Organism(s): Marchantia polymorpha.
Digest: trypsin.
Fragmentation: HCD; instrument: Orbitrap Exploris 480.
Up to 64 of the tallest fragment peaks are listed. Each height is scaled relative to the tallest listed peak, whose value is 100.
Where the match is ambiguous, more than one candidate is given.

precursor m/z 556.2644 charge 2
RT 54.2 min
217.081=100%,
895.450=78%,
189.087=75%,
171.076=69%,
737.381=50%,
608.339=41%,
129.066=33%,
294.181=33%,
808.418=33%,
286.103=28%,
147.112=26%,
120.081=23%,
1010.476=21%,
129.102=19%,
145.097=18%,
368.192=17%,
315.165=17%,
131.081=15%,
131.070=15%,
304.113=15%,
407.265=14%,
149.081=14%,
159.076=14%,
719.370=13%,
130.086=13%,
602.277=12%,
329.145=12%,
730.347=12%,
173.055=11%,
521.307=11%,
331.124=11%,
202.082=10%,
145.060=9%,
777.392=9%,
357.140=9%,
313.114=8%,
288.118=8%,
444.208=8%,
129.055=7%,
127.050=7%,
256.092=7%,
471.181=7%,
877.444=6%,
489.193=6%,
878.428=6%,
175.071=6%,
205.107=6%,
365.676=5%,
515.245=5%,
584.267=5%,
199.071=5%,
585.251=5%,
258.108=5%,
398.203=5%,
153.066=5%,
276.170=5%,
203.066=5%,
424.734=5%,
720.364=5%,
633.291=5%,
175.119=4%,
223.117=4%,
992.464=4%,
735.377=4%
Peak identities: 147.11 y1 +K, 294.18 y2 +F, 407.27 y3 +L, 521.31 y4 +N, 608.34 y5 +S, 737.38 y6 +E, 808.42 y7 +A, 895.45 y8 +S, 1010.48 y9 +D, 217.08 b2 +TD, 304.11 b3 +S, 129.10 y1-18, 130.09 y1-17, 276.17 y2-18, 719.37 y6-18, 877.44 y8-18, 878.43 y8-17, 992.46 y9-18, 199.07 b2-18, 286.10 b3-18, 357.14 b4-18, 189.09 a2, 131.08 int. SA-28, 159.08 int. SA, 175.07 int. DS-28, 202.08 int. SN, 203.07 int. DS, 288.12 int. SAE, 313.11 int. ESN-18, 315.17 int. SNL, 331.12 int. ESN, 444.21 int. ESNL, 120.08 Imm-F
Match: TDSAESNLFK (prob. 99%)
Theoretical neutral mass: 1110.5193 Da
Error: -4.6 ppm
Share of listed intensity explained: 68%
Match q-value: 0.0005
Neutral mass: 1110.514 Da
Order not shown by the fragments: none